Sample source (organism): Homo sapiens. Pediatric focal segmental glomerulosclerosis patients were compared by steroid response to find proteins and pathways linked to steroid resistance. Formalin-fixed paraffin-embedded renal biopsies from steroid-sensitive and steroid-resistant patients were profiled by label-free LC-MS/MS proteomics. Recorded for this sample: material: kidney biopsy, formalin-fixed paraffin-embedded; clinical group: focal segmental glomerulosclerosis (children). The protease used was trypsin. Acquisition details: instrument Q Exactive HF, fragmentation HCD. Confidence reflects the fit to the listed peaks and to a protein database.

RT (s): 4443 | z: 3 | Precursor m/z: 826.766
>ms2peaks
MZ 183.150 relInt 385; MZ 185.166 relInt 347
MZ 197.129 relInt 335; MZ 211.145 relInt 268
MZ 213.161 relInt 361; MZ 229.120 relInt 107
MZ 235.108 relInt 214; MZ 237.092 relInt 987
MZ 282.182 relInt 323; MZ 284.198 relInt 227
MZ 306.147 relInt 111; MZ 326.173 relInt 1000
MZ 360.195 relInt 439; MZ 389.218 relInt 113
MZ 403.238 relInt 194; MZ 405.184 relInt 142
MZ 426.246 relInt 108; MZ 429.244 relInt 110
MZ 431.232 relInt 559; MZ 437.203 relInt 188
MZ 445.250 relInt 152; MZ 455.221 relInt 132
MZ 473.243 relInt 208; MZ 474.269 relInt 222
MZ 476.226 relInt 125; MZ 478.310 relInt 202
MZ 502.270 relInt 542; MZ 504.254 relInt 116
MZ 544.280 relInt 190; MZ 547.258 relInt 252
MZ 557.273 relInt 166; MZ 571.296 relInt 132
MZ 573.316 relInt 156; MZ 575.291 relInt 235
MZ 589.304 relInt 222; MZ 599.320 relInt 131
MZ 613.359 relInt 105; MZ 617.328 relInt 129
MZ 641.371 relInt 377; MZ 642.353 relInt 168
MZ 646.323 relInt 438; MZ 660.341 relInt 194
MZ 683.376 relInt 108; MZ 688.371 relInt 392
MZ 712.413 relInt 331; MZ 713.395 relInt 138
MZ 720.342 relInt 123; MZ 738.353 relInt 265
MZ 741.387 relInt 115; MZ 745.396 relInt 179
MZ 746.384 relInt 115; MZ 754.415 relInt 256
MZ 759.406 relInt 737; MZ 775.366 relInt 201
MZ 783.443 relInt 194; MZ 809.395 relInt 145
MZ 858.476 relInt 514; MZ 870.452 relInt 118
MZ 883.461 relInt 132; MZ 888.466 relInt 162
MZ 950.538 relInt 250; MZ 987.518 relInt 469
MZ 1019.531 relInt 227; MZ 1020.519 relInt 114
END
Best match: IVAFADAAVEPIDFPIAPVYAASM
P(correct): 90%
Runners-up: n/a
Mods: none; Calculated mass: 2477.2552 Da; Share of listed intensity explained: 56%; Bonds covered: 11 of 23; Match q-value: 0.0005; From protein: Acetyl-CoA acetyltransferase, mitochondrial (ACAT1, P24752); Protein positions: 312-335; Organism: Homo sapiens; Neutral mass: 2477.276 Da; Stretches of unproven order: I1-V2, F4-D6, P11-F14, P15-I16, P18-A22, S23-M24
Peaks accounted for: 185.166 is a2; 213.161 is b2; 237.092 is y2; 282.182 is int PIA; 284.198 is b3; 306.147 is int YAA; 326.173 is int VEP; 360.195 is int PVY; 389.218 is int VAFA; 431.232 is int APVY; 473.243 is int PIDF; 502.270 is int PVYAA; 589.304 is int PVYAAS; 599.320 is b6-H2O; 617.328 is b6; 641.371 is int PIAPVY; 683.376 is int PIDFPI; 688.371 is b7; 720.342 is y7-H2O; 738.353 is y7; 741.387 is b8-H2O; 759.406 is b8; 809.395 is y8; 858.476 is b9; 987.518 is b10; 1019.531 is y10